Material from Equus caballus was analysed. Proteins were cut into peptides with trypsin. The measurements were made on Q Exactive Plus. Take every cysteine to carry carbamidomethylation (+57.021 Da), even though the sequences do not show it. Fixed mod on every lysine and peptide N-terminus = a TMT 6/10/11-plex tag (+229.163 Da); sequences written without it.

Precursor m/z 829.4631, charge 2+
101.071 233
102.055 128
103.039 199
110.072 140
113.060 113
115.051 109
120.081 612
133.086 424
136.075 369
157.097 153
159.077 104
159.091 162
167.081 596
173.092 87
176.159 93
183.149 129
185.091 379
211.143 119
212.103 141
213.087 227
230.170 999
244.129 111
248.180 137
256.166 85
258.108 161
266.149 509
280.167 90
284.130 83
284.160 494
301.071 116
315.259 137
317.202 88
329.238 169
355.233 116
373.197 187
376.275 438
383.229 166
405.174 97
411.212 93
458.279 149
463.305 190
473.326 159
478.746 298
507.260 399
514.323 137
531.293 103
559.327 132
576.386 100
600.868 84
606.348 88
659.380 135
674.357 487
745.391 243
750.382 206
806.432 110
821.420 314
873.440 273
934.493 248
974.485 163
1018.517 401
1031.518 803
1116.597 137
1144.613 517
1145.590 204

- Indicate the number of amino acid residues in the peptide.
  14 residues.

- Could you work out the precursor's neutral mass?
  1656.912 Da; that is (m/z − 1.00728) times 2.

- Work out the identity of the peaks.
  101.071 immonium Q, 102.055 immonium E, 230.170 cleaved tag, 266.149 int PSV-18, 284.160 int PSV, 329.238 b1, 383.229 int PSVV, 458.279 b2, 514.323 y5, 559.327 b3, 674.357 b4, 745.391 b5, 1031.518 b8

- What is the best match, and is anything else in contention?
  VETDAQTGLPSVVL
Confidence in the match: 99%
Competing matches: none

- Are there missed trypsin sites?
  None were missed.